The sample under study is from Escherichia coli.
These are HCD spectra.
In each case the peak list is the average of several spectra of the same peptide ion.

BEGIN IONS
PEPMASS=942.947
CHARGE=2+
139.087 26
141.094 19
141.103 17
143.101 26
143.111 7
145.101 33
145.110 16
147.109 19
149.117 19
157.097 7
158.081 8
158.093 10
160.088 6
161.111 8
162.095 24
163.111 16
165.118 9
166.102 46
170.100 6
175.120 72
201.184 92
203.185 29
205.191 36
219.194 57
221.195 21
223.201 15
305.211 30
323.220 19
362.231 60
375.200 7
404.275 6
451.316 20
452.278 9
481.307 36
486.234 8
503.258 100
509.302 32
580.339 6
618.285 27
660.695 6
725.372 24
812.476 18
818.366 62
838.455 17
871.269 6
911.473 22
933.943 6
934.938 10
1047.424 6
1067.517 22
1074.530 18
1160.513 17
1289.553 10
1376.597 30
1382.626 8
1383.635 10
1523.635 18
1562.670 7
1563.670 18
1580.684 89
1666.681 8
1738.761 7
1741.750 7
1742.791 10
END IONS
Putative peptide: (itraq8)-GFSELNDAEDQAER (99%)
Molecular formula: C71[13C]7H121N22[15N]O31
Monoisotopic mass: 1883.8804 Da
Stretches of unproven order: N6-D7, A8-E9, A12-E13
Ion assignments:
503.258,y4
175.120,y1
818.366,y7
362.231,b1
481.307,a2
509.302,b2
305.211,whole tag
1376.597,y12
618.285,y5
725.372,b4
1067.517,b7
1523.635,y13
1563.670,b12-H2O
1160.513,y10
838.455,b5
1383.635,b10 iso1
158.093,y1-NH3
1289.553,y11
486.234,y4-NH3
1382.626,b10
375.200,y3
933.943,precursor-H2O++
1047.424,y9